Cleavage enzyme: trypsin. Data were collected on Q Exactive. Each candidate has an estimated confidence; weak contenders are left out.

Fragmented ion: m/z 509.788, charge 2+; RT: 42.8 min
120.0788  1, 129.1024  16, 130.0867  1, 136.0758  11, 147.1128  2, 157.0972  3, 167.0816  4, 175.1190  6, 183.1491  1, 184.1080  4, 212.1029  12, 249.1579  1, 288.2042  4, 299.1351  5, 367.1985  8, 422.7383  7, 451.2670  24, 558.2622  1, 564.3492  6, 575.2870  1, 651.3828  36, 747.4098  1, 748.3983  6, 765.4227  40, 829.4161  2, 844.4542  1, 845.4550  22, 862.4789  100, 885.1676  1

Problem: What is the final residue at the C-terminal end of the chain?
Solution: Arginine, symbol R.

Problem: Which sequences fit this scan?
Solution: GVPNSLYIR
ID confidence: 0.99
Lower-ranked matches: nothing close

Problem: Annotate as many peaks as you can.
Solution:
129.1024: a2
136.0758: immonium Y
157.0972: b2
175.1190: y1
184.1080: internal-PN-CO
212.1029: internal-PN
288.2042: y2
299.1351: internal-PNS
422.7383: y7-H2O++
451.2670: y3
564.3492: y4
575.2870: internal-PNSLY
651.3828: y5
747.4098: y6-H2O
748.3983: y6-NH3
765.4227: y6
844.4542: b8
845.4550: y7-NH3
862.4789: y7